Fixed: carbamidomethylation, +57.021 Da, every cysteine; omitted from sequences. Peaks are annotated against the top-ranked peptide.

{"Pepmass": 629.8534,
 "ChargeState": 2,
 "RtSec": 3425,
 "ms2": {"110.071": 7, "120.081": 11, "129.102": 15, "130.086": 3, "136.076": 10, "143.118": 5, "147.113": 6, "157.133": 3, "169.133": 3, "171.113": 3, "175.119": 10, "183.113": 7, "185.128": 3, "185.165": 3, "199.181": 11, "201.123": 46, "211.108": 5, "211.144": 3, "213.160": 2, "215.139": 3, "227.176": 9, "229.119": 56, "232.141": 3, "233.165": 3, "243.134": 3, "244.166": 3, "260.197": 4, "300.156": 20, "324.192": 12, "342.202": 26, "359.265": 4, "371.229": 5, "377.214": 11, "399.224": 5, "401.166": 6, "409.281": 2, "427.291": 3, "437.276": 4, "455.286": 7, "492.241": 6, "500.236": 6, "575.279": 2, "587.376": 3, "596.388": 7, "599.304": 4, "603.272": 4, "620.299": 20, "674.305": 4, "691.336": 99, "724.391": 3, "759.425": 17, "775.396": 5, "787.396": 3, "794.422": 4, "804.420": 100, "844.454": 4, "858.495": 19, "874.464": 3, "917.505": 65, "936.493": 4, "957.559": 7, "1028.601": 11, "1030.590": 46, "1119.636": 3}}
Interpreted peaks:
- y1, 175.119
- y3, 377.214
- y4, 492.241
- y5, 620.299
- y6, 691.336
- y7, 804.420
- y8, 917.505
- y9, 1030.590
- b2, 229.119
- b3, 342.202
- b4, 455.286
- y5-NH3, 603.272
- y6-NH3, 674.305
- y7-NH3, 787.396
- b2-H2O, 211.108
- b3-H2O, 324.192
- b4-H2O, 437.276
- a2, 201.123
- a4, 427.291
- IA-CO internal, 157.133
- IA internal, 185.128
- VL-CO internal, 185.165
- LL-CO internal, 199.181
- VL internal, 213.160
- LL internal, 227.176
Peptide matches:
1. EVLLIAQDTTR	almost certain
Mods: none; Precursor mass error: -0.5 ppm; Intensity explained: 70%; Bonds covered: 8 of 10; Observed mass: 1257.692 Da
Looks chimeric with: VEAVVGDEVVLK/2 at m/z 628.86, with y1 147.113, y2 260.197, b3 300.156, y3 359.265, b4 399.224, y5 587.376, y7 759.425, y8 858.495, y9 957.559, y10 1028.601

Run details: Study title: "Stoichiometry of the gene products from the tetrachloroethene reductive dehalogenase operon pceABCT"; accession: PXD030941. The digest was prepared with trypsin. Mass spectrometer used: Orbitrap Exploris 480.